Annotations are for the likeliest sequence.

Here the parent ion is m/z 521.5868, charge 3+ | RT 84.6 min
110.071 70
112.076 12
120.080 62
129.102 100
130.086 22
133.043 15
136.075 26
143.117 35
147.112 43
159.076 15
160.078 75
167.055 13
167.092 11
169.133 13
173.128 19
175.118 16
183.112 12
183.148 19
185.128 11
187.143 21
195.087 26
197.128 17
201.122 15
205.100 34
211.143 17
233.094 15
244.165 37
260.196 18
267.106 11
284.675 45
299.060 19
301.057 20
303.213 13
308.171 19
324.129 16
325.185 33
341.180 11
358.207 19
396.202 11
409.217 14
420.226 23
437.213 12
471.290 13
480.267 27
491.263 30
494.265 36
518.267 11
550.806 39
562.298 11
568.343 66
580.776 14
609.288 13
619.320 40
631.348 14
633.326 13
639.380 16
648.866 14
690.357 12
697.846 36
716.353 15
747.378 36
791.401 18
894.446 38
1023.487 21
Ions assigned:
y(1)+ 147.112
y(2)+ 260.196
y(3)+ 420.226
y(4)+ 491.263
y(5)+ 562.298
y(6)+ 619.320
y(7)+ 690.357
y(8)+ 747.378
y(9)+ 894.446
y(10)+ 1023.487
y(11)++ 580.776
y(12)++ 609.288
y(14)++ 716.353
b(2)+ 233.094
y(1)-H2O+ 129.102
y(1)-NH3+ 130.086
a(2)+ 205.100
internal LGH 308.171
internal GHE 324.129
internal TLGH 409.217
internal LGHE 437.213
imm(H) 110.071
imm(F) 120.080
imm(C(cam)) 133.043
Putative IDs:
* MTLGHEFGAGAAC[Carbamidomethyl]LK (prob. 0.99)
Formula: C67H107N19O20S2
Theoretical neutral mass: 1561.7381 Da
Bond coverage: 14 of 14
Measured neutral mass: 1561.739 Da

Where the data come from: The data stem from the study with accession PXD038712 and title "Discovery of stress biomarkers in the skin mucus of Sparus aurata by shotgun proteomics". The sample originates from Sparus aurata. Sample details: material: skin mucus; treatment: repeated net-handling. enzyme=trypsin. Note that the instrument was Q Exactive.